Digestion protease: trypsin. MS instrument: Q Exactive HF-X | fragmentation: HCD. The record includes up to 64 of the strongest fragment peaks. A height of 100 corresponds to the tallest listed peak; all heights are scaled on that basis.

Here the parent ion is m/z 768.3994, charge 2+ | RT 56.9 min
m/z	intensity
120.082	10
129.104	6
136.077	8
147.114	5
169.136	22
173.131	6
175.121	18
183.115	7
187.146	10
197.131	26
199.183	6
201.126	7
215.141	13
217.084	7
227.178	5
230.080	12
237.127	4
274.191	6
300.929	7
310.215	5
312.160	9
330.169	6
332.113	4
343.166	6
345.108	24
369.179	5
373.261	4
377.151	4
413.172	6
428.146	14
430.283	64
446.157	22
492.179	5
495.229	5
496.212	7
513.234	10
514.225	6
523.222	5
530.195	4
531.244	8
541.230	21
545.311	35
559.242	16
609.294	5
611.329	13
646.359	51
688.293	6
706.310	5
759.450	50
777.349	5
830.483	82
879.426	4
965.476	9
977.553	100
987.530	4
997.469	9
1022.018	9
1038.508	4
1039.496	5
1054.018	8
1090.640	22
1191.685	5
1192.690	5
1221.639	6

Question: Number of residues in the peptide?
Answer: Residues: 15.

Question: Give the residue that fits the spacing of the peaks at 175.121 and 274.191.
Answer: Observed difference: 99.070. Matching residue: valine (V). Residue mass: 99.068.

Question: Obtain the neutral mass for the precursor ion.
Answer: 1534.784 Da; that is (m/z − 1.00728) times 2.

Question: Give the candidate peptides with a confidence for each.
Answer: GGDDTLFALTN(deam)GVVR - 99%

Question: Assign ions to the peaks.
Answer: y1 175.12 | y2 274.19 | y3 373.26 | y4 430.28 | y5 545.31 | y6 646.36 | y7 759.45 | y8 830.48 | y9 977.55 | y10 1090.64 | y11 1191.69 | b3 230.08 | b4 345.11 | b5 446.16 | b6 559.24 | b7 706.31 | b8 777.35 | b5-H2O 428.15 | b6-H2O 541.23 | a6 531.24 | internal TL-CO 187.15 | internal TL-H2O 197.13 | internal TL 215.14 | internal DT 217.08 | internal DTL-H2O 312.16 | internal DTL 330.17 | internal DDT 332.11 | imm(F) 120.08 | y11 13C 1192.69

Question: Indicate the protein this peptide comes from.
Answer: Large ribosomal subunit protein bL27 (rpmA, A0AB35FXE5, Leuconostoc gelidum), residues 62 to 76 (shared; other genes: 1).

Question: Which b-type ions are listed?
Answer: b3, b4, b5, b6, b7 and b8.

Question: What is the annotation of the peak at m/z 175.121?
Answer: The peak at m/z 175.121 comes from y1, that is, the last residue (R), charge 1+.